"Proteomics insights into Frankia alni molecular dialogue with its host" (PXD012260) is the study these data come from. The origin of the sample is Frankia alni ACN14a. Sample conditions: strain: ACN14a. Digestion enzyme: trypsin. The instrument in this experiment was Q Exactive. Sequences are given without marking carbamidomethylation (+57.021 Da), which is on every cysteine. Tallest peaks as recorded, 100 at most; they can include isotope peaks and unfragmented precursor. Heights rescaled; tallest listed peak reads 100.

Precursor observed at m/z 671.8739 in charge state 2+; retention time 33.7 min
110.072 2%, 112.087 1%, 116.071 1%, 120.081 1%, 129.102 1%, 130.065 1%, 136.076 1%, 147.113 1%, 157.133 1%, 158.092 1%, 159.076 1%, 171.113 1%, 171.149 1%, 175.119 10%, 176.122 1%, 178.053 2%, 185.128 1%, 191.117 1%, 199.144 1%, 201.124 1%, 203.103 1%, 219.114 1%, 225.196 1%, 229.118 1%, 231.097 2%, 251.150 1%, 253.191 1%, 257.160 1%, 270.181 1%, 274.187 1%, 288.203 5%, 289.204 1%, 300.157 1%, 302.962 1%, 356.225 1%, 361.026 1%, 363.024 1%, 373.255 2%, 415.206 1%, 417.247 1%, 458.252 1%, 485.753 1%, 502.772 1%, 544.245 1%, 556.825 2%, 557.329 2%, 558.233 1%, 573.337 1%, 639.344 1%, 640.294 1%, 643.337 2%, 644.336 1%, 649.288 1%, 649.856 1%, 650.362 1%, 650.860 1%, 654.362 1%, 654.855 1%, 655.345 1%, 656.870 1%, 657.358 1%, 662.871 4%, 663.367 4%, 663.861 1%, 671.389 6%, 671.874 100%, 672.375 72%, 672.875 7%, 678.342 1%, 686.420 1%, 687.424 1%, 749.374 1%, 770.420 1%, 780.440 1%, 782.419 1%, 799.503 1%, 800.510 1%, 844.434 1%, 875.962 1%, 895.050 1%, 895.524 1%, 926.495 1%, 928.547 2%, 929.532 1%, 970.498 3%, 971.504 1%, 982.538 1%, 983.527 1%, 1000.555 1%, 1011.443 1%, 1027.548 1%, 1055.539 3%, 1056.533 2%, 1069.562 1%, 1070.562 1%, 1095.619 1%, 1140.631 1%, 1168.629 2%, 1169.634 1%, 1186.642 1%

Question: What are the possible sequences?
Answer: GSNRELIAEVVR (99%)

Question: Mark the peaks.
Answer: immonium R-NH3 = 112.087 | y1-NH3 = 158.092 | y1 = 175.119 | y1+i = 176.122 | y2-NH3 = 257.160 | y2 = 274.187 | internal-AEV = 300.157 | y3-NH3 = 356.225 | y3 = 373.255 | b4 = 415.206 | b9²⁺ = 485.753 | b5 = 544.245 | y5 = 573.337 | precursor-H2O²⁺ = 662.871 | precursor-NH3²⁺ = 663.367 | precursor²⁺ = 671.874 | precursor²⁺+i = 672.375 | precursor²⁺+2i = 672.875 | y6 = 686.420 | y6+i = 687.424 | b7 = 770.420 | y7 = 799.503 | y7+i = 800.510 | y8 = 928.547 | b9 = 970.498 | b9+i = 971.504 | b10 = 1069.562 | b10+i = 1070.562 | a11 = 1140.631 | b11 = 1168.629 | b11+i = 1169.634
Likely also present: TELSIRPEEIR [z=2] - b2 = 231.097 | y2 = 288.203 | y3 = 417.247 | y5 = 643.337 | b8 = 926.495 | b9 = 1055.539